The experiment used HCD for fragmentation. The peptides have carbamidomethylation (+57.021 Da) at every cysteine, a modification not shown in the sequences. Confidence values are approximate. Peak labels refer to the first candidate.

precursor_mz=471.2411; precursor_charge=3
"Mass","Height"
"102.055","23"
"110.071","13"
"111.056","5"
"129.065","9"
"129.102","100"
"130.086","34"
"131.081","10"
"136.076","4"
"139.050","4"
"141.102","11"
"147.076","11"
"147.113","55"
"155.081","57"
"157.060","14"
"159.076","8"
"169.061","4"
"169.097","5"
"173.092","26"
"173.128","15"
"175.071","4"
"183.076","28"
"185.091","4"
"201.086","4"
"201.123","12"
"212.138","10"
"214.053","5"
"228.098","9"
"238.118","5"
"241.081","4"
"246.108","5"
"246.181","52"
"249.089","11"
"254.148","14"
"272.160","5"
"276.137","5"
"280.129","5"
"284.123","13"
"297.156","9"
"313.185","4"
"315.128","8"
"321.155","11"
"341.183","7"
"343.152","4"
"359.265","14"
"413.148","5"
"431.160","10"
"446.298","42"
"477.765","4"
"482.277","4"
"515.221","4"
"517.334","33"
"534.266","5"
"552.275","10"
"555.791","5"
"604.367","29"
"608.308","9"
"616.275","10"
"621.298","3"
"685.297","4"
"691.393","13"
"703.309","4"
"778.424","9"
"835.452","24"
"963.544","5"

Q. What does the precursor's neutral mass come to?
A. The calculation (m/z − 1.00728) × 3 returns 1410.701 Da.

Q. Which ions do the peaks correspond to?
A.
y1-18: 129.10
y1: 147.11
y2: 246.18
y4: 446.30
y1-17: 130.09
y5: 517.33
y6: 604.37
b2-18: 183.08
a2: 173.09
y9: 835.45
a1: 102.06
internal SI-28: 173.13
y3: 359.27
internal ASI-18: 254.15
internal SS-18: 157.06
y7: 691.39
b3-18: 284.12
internal SI: 201.12
internal SS-28: 147.08
internal TM[+15.9949]: 249.09
b4-18: 431.16
b6-18: 616.28
internal SA-28: 131.08
y8: 778.42
internal SSA-18: 228.10
internal SA: 159.08
internal ASI: 272.16
y10: 963.54
y11^2: 555.79
internal SSA: 246.11
internal M[+15.9949]K: 276.14
b5-18^2: 280.13
y10^2: 482.28
internal SS: 175.07
b2: 201.09
b7-18: 703.31

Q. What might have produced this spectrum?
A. EATM[+15.9949]KGSSSASIVK
Conf.: 99%